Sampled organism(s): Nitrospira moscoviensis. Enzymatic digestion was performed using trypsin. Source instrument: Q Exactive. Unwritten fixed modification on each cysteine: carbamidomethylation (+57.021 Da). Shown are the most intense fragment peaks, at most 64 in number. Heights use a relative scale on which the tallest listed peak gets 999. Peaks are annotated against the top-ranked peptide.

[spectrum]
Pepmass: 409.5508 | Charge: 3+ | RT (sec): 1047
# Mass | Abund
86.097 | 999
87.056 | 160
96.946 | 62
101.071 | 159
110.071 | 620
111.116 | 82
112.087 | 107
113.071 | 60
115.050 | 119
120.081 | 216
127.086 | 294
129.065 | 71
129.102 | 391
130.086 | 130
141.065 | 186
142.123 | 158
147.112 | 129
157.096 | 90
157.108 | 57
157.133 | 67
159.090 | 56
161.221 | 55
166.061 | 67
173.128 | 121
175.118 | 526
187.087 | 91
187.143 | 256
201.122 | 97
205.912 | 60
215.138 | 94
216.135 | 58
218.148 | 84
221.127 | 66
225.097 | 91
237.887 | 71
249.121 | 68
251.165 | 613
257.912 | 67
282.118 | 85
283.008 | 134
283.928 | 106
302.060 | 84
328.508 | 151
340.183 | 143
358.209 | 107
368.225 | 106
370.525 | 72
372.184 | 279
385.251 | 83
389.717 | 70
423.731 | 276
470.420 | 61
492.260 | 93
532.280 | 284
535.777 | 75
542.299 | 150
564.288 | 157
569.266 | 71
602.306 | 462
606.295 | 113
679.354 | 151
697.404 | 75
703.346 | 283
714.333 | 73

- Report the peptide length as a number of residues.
  Number of residues: 11.

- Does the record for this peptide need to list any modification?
  No reportable modification.

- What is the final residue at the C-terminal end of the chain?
  R = arginine.

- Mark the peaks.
  86.097 → imm(L/I)
110.071 → imm(H)
251.165 → y4^2
175.118 → y1
129.102 → a2
423.731 → y7^2
564.288 → y10^2
328.508 → y8^3
358.209 → y6^2
112.087 → imm(R-NH3)
492.260 → y8^2
157.096 → b2
282.118 → int GSH
535.777 → y9^2
697.404 → y6-H2O
216.135 → a3
157.108 → y1-H2O

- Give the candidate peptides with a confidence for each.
  VGSHMVDGIRR
Certainty: 99%